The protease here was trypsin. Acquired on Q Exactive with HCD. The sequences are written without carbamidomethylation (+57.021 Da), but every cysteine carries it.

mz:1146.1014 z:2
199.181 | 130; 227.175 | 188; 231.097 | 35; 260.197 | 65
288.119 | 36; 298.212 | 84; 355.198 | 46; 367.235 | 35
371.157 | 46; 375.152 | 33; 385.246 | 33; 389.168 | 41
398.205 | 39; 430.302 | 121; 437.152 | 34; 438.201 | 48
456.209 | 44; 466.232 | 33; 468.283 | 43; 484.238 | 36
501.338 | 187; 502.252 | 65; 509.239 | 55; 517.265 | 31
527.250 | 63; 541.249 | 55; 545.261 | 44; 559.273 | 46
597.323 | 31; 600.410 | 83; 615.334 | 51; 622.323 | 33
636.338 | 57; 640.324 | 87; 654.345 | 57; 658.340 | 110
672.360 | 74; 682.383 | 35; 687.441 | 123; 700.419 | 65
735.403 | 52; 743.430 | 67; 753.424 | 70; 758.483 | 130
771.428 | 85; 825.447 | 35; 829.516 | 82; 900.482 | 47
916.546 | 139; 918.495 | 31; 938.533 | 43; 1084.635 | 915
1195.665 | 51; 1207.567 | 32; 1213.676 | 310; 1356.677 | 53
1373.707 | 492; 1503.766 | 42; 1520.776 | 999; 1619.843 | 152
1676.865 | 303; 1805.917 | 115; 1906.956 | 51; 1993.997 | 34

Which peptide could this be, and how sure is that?
- LIASTEGVFCEPASAASVAGLIK (very high)

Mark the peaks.
m/z 199.181: a(2)
m/z 227.175: b(2)
m/z 231.097: internal TE
m/z 260.197: y(2)
m/z 288.119: internal TEG
m/z 298.212: b(3)
m/z 367.235: b(4)-H2O
m/z 375.152: internal STEG
m/z 385.246: b(4)
m/z 389.168: internal ASTE
m/z 398.205: internal PASAA
m/z 430.302: y(4)
m/z 468.283: b(5)-H2O
m/z 501.338: y(5)
m/z 597.323: b(6)-H2O
m/z 600.410: y(6)
m/z 615.334: b(6)
m/z 654.345: b(7)-H2O
m/z 672.360: b(7)
m/z 687.441: y(7)
m/z 743.430: a(8)
m/z 758.483: y(8)
m/z 771.428: b(8)
m/z 829.516: y(9)
m/z 900.482: b(9)-H2O
m/z 916.546: y(10)
m/z 918.495: b(9)
m/z 1084.635: y(12)
m/z 1195.665: y(13)-H2O
m/z 1207.567: b(11)
m/z 1213.676: y(13)
m/z 1356.677: y(14)-NH3
m/z 1373.707: y(14)
m/z 1520.776: y(15)
m/z 1619.843: y(16)
m/z 1676.865: y(17)
m/z 1805.917: y(18)
m/z 1906.956: y(19)
m/z 1993.997: y(20)